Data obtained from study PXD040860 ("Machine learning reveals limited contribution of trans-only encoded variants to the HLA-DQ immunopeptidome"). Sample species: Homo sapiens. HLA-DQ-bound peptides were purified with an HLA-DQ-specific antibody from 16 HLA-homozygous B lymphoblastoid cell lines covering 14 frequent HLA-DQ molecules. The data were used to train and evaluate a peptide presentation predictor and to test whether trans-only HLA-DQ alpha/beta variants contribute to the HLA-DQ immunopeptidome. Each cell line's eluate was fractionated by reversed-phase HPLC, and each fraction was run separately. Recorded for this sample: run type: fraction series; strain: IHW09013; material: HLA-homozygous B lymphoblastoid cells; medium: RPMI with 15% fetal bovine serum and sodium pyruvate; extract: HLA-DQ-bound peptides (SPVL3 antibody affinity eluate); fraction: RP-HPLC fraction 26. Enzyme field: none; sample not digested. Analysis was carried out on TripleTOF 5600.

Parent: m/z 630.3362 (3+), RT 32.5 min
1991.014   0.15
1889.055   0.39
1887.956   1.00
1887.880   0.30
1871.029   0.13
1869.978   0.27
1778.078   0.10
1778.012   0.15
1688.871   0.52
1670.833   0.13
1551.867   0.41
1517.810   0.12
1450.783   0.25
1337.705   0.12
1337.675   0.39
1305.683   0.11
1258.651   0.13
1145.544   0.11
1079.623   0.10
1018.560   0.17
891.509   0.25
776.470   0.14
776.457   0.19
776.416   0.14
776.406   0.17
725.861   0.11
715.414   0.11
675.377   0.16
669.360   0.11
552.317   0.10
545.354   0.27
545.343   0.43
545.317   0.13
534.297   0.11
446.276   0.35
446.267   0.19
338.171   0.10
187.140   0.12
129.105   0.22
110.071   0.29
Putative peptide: SLHTLFGDELCKVASLR (confident)
Monoisotopic mass: 1887.9877 Da; Protein match: Albumin (ALB, P02769); Protein positions: 89-105; Organism: Bos taurus; Precursor neutral mass: 1887.987 Da; Residues the ladder does not order: S1-L2, F6-D8, E9-L10, C11-K12, A14-R17
Peaks accounted for: 446.276 y4, 545.343 y5 +V, 776.457 y7 +CK, 1018.560 y9 +EL, 1337.675 y12 +FGD, 669.360 y12²⁺, 1450.783 y13 +L, 725.861 y13²⁺, 1551.867 y14 +T, 776.416 y14²⁺, 1688.871 y15 +H, 338.171 b3 +SLH, 552.317 b5 +TL, 1670.833 y15-H2O, 534.297 b5-H2O, 110.071 H immonium